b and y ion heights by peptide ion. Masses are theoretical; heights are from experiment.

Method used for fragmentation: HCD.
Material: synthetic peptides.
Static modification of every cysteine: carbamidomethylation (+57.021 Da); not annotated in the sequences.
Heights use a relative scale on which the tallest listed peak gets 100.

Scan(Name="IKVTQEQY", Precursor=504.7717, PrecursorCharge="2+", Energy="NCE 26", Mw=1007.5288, peak_list={182.081: (100, "y1"), 242.186: (47, "b2"), 310.140: (24, "y2"), 341.255: (16, "b3"), 350.205: (15, "b6 2+"), 414.235: (20, "b7 2+"), 439.182: (12, "y3"), 442.302: (16, "b4"), 567.241: (11, "y4"), 570.361: (28, "b5"), 668.289: (7, "y5"), 699.404: (37, "b6"), 767.357: (18, "y6"), 827.462: (72, "b7"), 895.452: (21, "y7")})

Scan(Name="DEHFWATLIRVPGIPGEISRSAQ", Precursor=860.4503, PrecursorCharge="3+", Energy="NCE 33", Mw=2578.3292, peak_list={147.076: (9, "y1"), 245.077: (2, "b2"), 382.136: (89, "b3"), 472.743: (20, "y9 2+"), 529.204: (36, "b4"), 548.279: (4, "y5"), 606.323: (2, "y12 2+"), 635.322: (11, "b10 2+"), 655.857: (1, "y13 2+"), 661.363: (6, "y6"), 684.857: (8, "b11 2+"), 715.283: (9, "b5"), 733.907: (10, "y14 2+"), 761.894: (8, "b13 2+"), 786.321: (7, "b6"), 790.449: (12, "y15 2+"), 818.436: (8, "b14 2+"), 846.991: (10, "y16 2+"), 887.368: (2, "b7"), 897.515: (33, "y17 2+"), 933.034: (67, "y18 2+"), 944.480: (33, "y9"), 1000.452: (2, "b8"), 1026.073: (100, "y19 2+"), 1099.608: (59, "y20 2+"), 1114.585: (2, "y11"), 1168.137: (3, "y21 2+"), 1211.638: (11, "y12"), 1310.706: (2, "y13")})

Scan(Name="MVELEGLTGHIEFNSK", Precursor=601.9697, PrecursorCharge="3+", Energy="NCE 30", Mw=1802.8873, peak_list={147.113: (13, "y1"), 231.116: (79, "b2"), 234.145: (24, "y2"), 348.188: (15, "y3"), 360.159: (31, "b3"), 437.725: (13, "y7 2+"), 466.235: (14, "y8 2+"), 495.256: (21, "y4"), 516.759: (33, "y9 2+"), 573.301: (14, "y10 2+"), 601.812: (81, "y11 2+"), 624.299: (36, "y5"), 666.333: (67, "y12 2+"), 722.875: (58, "y13 2+"), 737.383: (24, "y6"), 787.396: (100, "y14 2+"), 836.931: (27, "y15 2+"), 874.442: (17, "y7"), 931.463: (50, "y8"), 1032.511: (58, "y9"), 1145.595: (5, "y10"), 1202.616: (31, "y11"), 1331.659: (12, "y12")})

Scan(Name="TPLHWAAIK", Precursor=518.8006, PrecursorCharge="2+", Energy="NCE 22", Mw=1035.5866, peak_list={147.113: (45, "y1"), 199.108: (23, "b2"), 260.197: (13, "y2"), 312.192: (26, "b3"), 318.169: (6, "b5 2+"), 331.234: (6, "y3"), 363.208: (13, "y6 2+"), 389.206: (3, "b7 2+"), 402.271: (13, "y4"), 419.750: (90, "y7 2+"), 449.251: (19, "b4"), 468.277: (100, "y8 2+"), 588.350: (45, "y5"), 635.330: (6, "b5"), 706.367: (13, "b6"), 725.409: (58, "y6"), 777.404: (26, "b7"), 838.493: (35, "y7"), 890.488: (58, "b8")})

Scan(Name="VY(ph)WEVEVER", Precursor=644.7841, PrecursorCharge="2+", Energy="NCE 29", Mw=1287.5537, peak_list={175.119: (12, "y1"), 304.162: (3, "y2"), 343.105: (67, "b2"), 403.230: (10, "y3"), 529.185: (14, "b3"), 532.273: (27, "y4"), 631.341: (32, "y5"), 658.227: (18, "b4"), 757.296: (2, "b5"), 760.384: (29, "y6"), 946.463: (100, "y7"), 985.407: (7, "b7"), 1189.493: (33, "y8")})

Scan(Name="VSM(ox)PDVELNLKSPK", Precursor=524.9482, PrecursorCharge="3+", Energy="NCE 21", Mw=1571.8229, peak_list={187.108: (8, "b2"), 331.198: (2, "y3"), 334.143: (6, "b3"), 400.255: (2, "y7 2+"), 514.311: (4, "y9 2+"), 571.824: (2, "y10 2+"), 620.351: (100, "y11 2+"), 665.340: (4, "b12 2+"), 693.869: (34, "y12 2+"), 737.385: (33, "y13 2+"), 774.334: (1, "b7")})

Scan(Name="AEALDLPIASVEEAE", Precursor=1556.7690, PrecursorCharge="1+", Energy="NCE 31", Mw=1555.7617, peak_list={201.087: (20, "b2"), 219.098: (3, "y2"), 272.124: (42, "b3"), 385.208: (14, "b4"), 477.183: (5, "y4"), 500.235: (100, "b5"), 576.251: (3, "y5"), 613.319: (77, "b6"), 663.283: (4, "y6"), 710.372: (47, "b7"), 734.320: (7, "y7"), 823.456: (27, "b8"), 894.493: (28, "b9"), 944.457: (75, "y9"), 981.525: (12, "b10"), 1057.541: (5, "y10")})

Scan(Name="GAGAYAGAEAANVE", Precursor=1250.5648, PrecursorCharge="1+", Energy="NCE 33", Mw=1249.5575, peak_list={129.066: (23, "b2"), 148.060: (2, "y1"), 186.087: (41, "b3"), 247.129: (12, "y2"), 257.124: (100, "b4"), 420.188: (68, "b5"), 491.225: (76, "b6"), 548.246: (31, "b7"), 619.283: (35, "b8"), 748.326: (46, "b9"), 819.363: (31, "b10"), 831.384: (4, "y9"), 890.400: (20, "b11"), 1004.443: (5, "b12"), 1103.512: (5, "b13")})

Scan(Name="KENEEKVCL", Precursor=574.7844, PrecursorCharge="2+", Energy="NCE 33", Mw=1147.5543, peak_list={132.102: (4, "y1"), 258.145: (15, "b2"), 292.133: (100, "y2"), 372.188: (4, "b3"), 391.201: (8, "y3"), 429.222: (10, "b7 2+"), 446.216: (1, "y7 2+"), 501.230: (19, "b4"), 509.237: (25, "b8 2+"), 519.296: (18, "y4"), 630.273: (25, "b5"), 648.339: (16, "y5"), 758.368: (29, "b6"), 777.381: (7, "y6"), 857.436: (33, "b7"), 891.424: (23, "y7"), 1017.467: (1, "b8"), 1020.467: (19, "y8")})

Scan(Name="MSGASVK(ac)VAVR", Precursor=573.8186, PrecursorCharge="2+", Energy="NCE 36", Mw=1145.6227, peak_list={175.119: (27, "y1"), 219.080: (22, "b2"), 274.187: (11, "y2"), 276.101: (26, "b3"), 307.703: (6, "y5 2+"), 345.224: (29, "y3"), 347.138: (4, "b4"), 400.753: (2, "y7 2+"), 434.170: (1, "b5"), 444.293: (41, "y4"), 533.239: (1, "b6"), 614.398: (85, "y5"), 713.467: (43, "y6"), 800.499: (100, "y7"), 871.536: (21, "y8"), 928.557: (80, "y9"), 1015.589: (72, "y10")})

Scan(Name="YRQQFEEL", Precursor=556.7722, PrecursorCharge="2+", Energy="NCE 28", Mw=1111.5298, peak_list={132.102: (42, "y1"), 261.145: (13, "y2"), 288.648: (3, "b4 2+"), 320.172: (10, "b2"), 362.182: (7, "b5 2+"), 390.187: (3, "y3"), 426.704: (11, "b6 2+"), 448.230: (7, "b3"), 491.225: (7, "b7 2+"), 537.255: (2, "y4"), 576.289: (39, "b4"), 723.357: (46, "b5"), 852.400: (100, "b6"), 949.474: (2, "y7"), 981.442: (59, "b7")})

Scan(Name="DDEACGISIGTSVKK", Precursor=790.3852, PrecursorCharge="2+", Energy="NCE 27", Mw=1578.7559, peak_list={147.113: (33, "y1"), 231.061: (38, "b2"), 275.208: (24, "y2"), 360.104: (55, "b3"), 431.141: (49, "b4"), 461.308: (15, "y4"), 562.356: (8, "y5"), 575.318: (32, "y11 2+"), 591.172: (7, "b5"), 610.837: (24, "y12 2+"), 619.377: (60, "y6"), 648.193: (22, "b6"), 675.358: (31, "y13 2+"), 732.461: (23, "y7"), 732.872: (25, "y14 2+"), 761.277: (21, "b7"), 819.493: (100, "y8"), 848.309: (7, "b8"), 932.578: (21, "y9"), 989.599: (93, "y10"), 1018.415: (6, "b10"), 1149.630: (63, "y11"), 1220.667: (20, "y12")})